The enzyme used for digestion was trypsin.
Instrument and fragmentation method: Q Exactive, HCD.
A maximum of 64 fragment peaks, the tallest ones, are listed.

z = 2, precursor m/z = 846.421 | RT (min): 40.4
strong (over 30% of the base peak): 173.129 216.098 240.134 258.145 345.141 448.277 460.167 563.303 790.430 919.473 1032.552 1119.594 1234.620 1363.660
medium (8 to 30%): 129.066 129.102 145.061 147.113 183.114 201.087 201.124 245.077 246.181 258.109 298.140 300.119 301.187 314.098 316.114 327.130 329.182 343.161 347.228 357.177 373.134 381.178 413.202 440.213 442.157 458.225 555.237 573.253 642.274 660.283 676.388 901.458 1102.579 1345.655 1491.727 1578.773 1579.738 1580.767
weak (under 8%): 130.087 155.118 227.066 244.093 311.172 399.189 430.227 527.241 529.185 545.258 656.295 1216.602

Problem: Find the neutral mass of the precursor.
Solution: Neutral mass: 1690.827 Da; formula: (m/z − 1.00728) × 2.

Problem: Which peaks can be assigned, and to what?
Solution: y1 at 147.113; y2 at 246.181; y3 at 347.228; y4 at 448.277; y5 at 563.303; y6 at 676.388; y7 at 790.430; y8 at 919.473; y9 at 1032.552; y10 at 1119.594; y11 at 1234.620; y12 at 1363.660; y14 at 1491.727; b2 at 201.124; b3 at 258.145; b4 at 329.182; b5 at 458.225; b6 at 573.253; b7 at 660.283; y1-H2O at 129.102; y1-NH3 at 130.087; y8-H2O at 901.458; y11-H2O at 1216.602; y12-H2O at 1345.655; b2-H2O at 183.114; b3-H2O at 240.134; b4-H2O at 311.172; b5-H2O at 440.213; b6-H2O at 555.237; b7-H2O at 642.274; a2 at 173.129; a4 at 301.187; a5 at 430.227; a6 at 545.258; int GA at 129.066; int SG at 145.061; int AE at 201.087; int SGA at 216.098; int ED-H2O at 227.066; int EN at 244.093; int ED at 245.077; int GAE at 258.109; int AED at 316.114; int NID at 343.161; int SGAE at 345.141; int IEN at 357.177; int GAED at 373.134

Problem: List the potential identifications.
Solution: ISGAEDSIENIDTTVK
Probability: 0.99

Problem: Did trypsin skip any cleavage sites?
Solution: None were missed.

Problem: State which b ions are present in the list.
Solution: b2, b3, b4, b5, b6 and b7.